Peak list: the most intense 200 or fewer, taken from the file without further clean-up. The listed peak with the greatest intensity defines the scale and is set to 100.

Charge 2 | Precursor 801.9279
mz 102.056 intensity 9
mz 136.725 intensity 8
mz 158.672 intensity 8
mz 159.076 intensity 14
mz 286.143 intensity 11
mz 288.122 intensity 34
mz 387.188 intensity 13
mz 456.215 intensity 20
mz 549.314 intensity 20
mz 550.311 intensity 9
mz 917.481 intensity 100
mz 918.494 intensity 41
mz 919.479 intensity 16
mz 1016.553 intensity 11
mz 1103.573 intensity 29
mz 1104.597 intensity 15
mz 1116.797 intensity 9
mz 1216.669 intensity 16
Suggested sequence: TGEVLSVPVGDGFLGR, probable
Elemental formula: C71H115N19O23
Monoisotopic mass: 1601.8413 Da
Error: -0.0 ppm
Explained intensity: 64%
Bonds covered: 7 of 15
Protein: ATP synthase subunit alpha (atpA, P9WPU7)
Protein positions: 94-109
Taxon: Mycobacterium tuberculosis
Observed mass: 1601.841 Da
Fragment assignments: 102.056 imm(E), 159.076 b2, 288.122 b3, 387.188 b4, 549.314 y5, 917.481 y9, 1016.553 y10, 1103.573 y11, 1216.669 y12

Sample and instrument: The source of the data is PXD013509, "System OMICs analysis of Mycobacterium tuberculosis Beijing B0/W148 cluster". The sample material stems from Mycobacterium tuberculosis. Enzyme used for proteolysis: trypsin. The instrument in this experiment was Q Exactive.